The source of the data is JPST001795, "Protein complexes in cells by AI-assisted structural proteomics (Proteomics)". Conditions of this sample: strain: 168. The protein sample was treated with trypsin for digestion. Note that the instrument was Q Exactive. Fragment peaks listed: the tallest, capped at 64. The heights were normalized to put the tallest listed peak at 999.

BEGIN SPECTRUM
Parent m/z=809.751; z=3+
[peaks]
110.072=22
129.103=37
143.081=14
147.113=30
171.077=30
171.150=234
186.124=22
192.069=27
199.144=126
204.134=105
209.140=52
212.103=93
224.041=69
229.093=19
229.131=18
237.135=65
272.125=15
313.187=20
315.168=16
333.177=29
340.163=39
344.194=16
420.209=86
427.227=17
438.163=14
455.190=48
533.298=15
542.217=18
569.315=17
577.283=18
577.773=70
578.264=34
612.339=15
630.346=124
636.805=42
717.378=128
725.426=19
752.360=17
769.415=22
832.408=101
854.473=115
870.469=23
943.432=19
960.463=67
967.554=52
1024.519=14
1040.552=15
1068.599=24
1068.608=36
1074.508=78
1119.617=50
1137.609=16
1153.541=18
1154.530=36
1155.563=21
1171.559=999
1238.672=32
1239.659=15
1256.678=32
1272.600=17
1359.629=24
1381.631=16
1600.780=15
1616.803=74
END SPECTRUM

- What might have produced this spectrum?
  VVNNGKLEITSTPNQDSPLSEGK
ID confidence: 99%

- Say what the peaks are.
  129.103 is y1-H2O | 147.113 is y1 | 171.150 is a2 | 186.124 is y2-H2O | 199.144 is b2 | 204.134 is y2 | 212.103 is int. PN | 229.093 is int. NN | 313.187 is b3 | 315.168 is y3-H2O | 333.177 is y3 | 340.163 is int. PNQ | 420.209 is y4 | 427.227 is b4 | 455.190 is int. PNQD | 533.298 is y5 | 542.217 is int. PNQDS | 569.315 is b11-H2O^2 | 577.283 is y11-H2O^2 | 577.773 is y11-NH3^2 | 612.339 is b6 | 630.346 is y6 | 636.805 is y12^2 | 717.378 is y7 | 725.426 is b7 | 832.408 is y8 | 854.473 is b8 | 943.432 is y9-NH3 | 960.463 is y9 | 967.554 is b9 | 1068.608 is b10 | 1074.508 is y10 | 1137.609 is b11-H2O | 1153.541 is y11-H2O | 1154.530 is y11-NH3 | 1155.563 is y22-H2O^2 | 1171.559 is y11 | 1238.672 is b12-H2O | 1239.659 is b12-NH3 | 1256.678 is b12 | 1272.600 is y12 | 1359.629 is y13

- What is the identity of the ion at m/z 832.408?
  The signal at m/z 832.408 corresponds to y8, namely the last 8 residues (DSPLSEGK), charge 1+.